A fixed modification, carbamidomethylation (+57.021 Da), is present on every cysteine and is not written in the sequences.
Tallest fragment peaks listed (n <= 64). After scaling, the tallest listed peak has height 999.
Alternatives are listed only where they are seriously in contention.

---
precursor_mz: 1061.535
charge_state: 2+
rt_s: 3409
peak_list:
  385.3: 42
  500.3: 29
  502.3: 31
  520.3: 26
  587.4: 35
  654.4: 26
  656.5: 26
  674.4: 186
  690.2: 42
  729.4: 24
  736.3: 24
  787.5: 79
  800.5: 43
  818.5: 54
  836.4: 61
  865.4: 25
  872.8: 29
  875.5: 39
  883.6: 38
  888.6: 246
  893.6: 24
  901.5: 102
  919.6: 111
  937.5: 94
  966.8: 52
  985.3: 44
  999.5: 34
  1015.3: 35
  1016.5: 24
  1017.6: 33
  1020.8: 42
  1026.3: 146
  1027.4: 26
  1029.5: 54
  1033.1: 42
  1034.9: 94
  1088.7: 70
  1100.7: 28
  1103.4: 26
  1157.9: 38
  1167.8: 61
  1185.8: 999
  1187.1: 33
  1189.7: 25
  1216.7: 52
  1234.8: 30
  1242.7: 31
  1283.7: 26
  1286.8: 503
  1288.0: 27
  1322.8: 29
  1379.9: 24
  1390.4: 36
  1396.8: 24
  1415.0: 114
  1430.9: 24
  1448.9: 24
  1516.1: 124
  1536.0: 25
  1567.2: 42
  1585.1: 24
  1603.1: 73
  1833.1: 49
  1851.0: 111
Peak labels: 385.3 -> y3; 500.3 -> y4; 502.3 -> b5-H2O; 520.3 -> b5; 587.4 -> y5; 656.5 -> y6-H2O; 674.4 -> y6; 787.5 -> y7; 818.5 -> b8-H2O; 836.4 -> b8; 875.5 -> y16++; 888.6 -> y8; 919.6 -> b9-H2O; 937.5 -> b9; 1026.3 -> y19++; 1088.7 -> y10; 1167.8 -> y11-H2O; 1185.8 -> y11; 1216.7 -> b12-H2O; 1234.8 -> b12; 1286.8 -> y12; 1288.0 -> y12 isotope; 1396.8 -> y13-H2O; 1415.0 -> y13; 1430.9 -> b14-H2O; 1448.9 -> b14; 1516.1 -> y14; 1536.0 -> b15; 1603.1 -> y15; 1833.1 -> b18-H2O; 1851.0 -> b18
Potential peptides:
1. ATAEFSTQTPSLTLSSDIPR, 99%
Elemental formula: C91H148N24O34
Calculated mass: 2121.0590 Da
Intensity explained: 74%
Protein: Protein bassoon (Bsn, O88737)
Measured neutral mass: 2121.055 Da

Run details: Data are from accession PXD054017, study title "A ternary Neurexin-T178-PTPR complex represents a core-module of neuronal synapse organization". Species in the dataset: Mus musculus and Rattus norvegicus. Sample conditions: material: brain membrane fraction; treatment: affinity purification with anti-RTN4R; method: Orbitrap Elite, CID top10. The protein sample was treated with trypsin for digestion. Fragment tolerance: 0.5 m/z.